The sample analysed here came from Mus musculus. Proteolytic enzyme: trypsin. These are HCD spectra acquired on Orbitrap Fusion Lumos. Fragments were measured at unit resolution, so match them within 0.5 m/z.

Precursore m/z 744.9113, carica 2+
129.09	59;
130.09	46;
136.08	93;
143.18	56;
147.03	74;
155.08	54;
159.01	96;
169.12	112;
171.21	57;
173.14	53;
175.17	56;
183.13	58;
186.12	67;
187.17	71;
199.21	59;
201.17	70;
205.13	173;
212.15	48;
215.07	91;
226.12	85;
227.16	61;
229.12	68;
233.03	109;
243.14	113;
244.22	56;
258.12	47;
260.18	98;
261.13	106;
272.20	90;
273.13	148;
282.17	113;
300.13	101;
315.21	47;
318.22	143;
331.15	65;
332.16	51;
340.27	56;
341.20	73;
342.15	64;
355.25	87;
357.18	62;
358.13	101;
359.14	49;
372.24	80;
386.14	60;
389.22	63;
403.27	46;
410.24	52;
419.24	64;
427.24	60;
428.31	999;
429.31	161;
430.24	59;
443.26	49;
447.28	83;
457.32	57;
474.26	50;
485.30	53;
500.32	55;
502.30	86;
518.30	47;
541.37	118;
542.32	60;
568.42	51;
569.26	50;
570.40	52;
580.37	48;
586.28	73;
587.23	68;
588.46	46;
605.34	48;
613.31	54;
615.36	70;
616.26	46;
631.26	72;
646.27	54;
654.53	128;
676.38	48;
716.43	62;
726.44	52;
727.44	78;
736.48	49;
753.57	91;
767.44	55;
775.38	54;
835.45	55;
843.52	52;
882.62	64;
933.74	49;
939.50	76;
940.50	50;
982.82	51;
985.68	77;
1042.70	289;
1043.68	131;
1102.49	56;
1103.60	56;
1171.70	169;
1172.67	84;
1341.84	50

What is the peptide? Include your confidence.
FGLEGCEVLIPALK
Chance of being right: 99%
Could also be: n/a

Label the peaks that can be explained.
mz,ion
129.09,y_1-H2O
187.17,b_2-H2O
205.13,b_2
243.14,y_2-NH3
260.18,y_2
300.13,b_3-H2O
318.22,b_3
419.24,a_4
428.31,y_4
447.28,b_4
541.37,y_5
654.53,y_6
753.57,y_7
835.45,b_8
882.62,y_8
985.68,y_9
1042.70,y_10
1043.68,y_10 isotope
1171.70,y_11
1172.67,y_11 isotope
1341.84,y_13

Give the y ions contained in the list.
y2, y4, y5, y6, y7, y8, y9, y10, y11 and y13.

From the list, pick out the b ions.
b2, b3, b4 and b8.